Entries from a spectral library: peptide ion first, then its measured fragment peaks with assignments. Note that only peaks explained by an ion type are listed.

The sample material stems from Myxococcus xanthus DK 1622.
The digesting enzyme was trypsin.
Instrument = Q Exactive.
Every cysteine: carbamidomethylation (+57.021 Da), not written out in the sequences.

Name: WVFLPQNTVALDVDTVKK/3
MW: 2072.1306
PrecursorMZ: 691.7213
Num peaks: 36
143.119 6 internal-VA-CO
147.113 7 y1
159.092 37 immonium W
171.113 8 internal-VA
173.129 5 internal-TV-CO
198.125 7 internal-PQ-CO
201.124 8 internal-TV
226.119 30 internal-PQ
233.165 14 internal-FL-CO
247.144 5 internal-VF
258.160 100 a2
261.160 5 internal-FL
275.208 11 y2
286.155 53 b2
300.156 5 internal-ALD
340.162 19 internal-PQN
433.223 20 b3
441.209 13 internal-PQNT
475.325 10 y4
540.278 7 internal-PQNTV
546.307 6 b4
590.351 6 y5
689.420 11 y6
707.382 6 y13-NH3²⁺
755.421 10 y14-H2O²⁺
755.914 15 y14-NH3²⁺
764.423 60 y14²⁺
804.446 19 y7
820.966 6 y15²⁺
917.533 16 y8
986.518 5 b8
988.567 44 y9
1087.636 15 y10
1188.681 7 y11
1302.732 15 y12
1527.851 8 y14
Reliability: 99%

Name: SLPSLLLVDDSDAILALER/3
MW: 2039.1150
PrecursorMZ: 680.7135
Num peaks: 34
157.134 7 internal-AI-CO
167.082 12 internal-PS-H2O
173.129 48 a2
175.119 29 y1
185.092 4 internal-PS
185.128 7 internal-AI
185.165 12 internal-LV-CO
199.180 12 internal-LL-CO
201.123 16 b2
213.160 6 internal-LV
215.103 4 internal-VD
227.176 14 internal-LL
231.061 7 internal-DD
280.165 18 b3-H2O
298.176 19 b3
304.162 12 y2
393.249 4 y7²⁺
411.258 21 internal-LPSL
417.246 26 y3
433.119 5 internal-DDSD
480.282 5 b5-H2O
488.283 77 y4
498.286 4 b5
524.343 18 internal-PSLLL
593.361 16 b6-H2O
601.367 100 y5
623.411 16 internal-PSLLLV
706.457 4 b7-H2O
714.454 31 y6
785.487 19 y7
900.513 13 y8
987.552 12 y9
1217.607 25 y11
1316.673 6 y12
Reliability: 98%

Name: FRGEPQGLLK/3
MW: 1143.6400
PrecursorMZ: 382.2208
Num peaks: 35
84.045 48 immonium E-H2O
84.081 43 immonium K-NH3
86.097 100 immonium L/I
101.071 9 immonium Q
102.055 7 immonium E
112.087 4 immonium R-NH3
120.081 76 immonium F
129.102 59 y1-H2O
130.086 33 y1-NH3
143.118 10 internal-GL-CO
147.113 63 y1
159.076 5 internal-GE-CO
171.113 10 internal-GL
187.071 4 internal-GE
226.118 10 internal-PQ
242.186 6 y2-H2O
245.624 5 b4²⁺
260.197 31 y2
283.141 5 internal-PQG
287.150 20 b2-NH3
294.151 13 b5²⁺
299.171 5 internal-QGL
304.177 15 b2
319.697 9 y6-NH3²⁺
328.210 9 y6²⁺
343.173 5 internal-RGE
361.198 13 b3
373.280 4 y3
396.223 6 internal-PQGL
430.302 47 y4
462.246 32 a4
472.232 10 b4-H2O
490.240 70 b4
541.335 28 y5-NH3
587.298 7 b5
Reliability: 99%